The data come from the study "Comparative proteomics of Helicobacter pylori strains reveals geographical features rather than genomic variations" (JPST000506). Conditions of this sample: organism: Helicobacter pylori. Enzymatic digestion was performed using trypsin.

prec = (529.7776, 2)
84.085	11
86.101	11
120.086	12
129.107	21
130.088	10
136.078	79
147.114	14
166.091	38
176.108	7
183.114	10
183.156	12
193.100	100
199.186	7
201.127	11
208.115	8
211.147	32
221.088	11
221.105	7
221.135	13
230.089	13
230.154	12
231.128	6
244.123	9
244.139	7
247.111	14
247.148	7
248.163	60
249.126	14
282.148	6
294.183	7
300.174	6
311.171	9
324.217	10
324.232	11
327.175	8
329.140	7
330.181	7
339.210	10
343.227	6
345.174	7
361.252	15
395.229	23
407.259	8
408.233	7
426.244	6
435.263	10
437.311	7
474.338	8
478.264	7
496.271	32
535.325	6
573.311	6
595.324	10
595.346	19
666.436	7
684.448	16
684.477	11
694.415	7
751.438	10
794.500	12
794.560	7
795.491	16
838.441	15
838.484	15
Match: GYSGVVTFTK (confidence 0.99)
Formula: C49H75N11O15 | Calculated monoisotopic mass: 1057.5444 Da | Precursor error: -3.6 ppm | Matched intensity: 43% | Stretches of unproven order: G1-Y2
Annotated peaks: 193.100 (a2), 136.078 (imm Y), 248.163 (y2), 496.271 (y4), 395.229 (y3), 595.346 (y5), 147.114 (y1), 249.126 (int TF), 230.154 (y2-H2O), 221.088 (b2), 130.088 (y1-NH3), 751.438 (y7), 478.264 (y4-H2O), 694.415 (y6)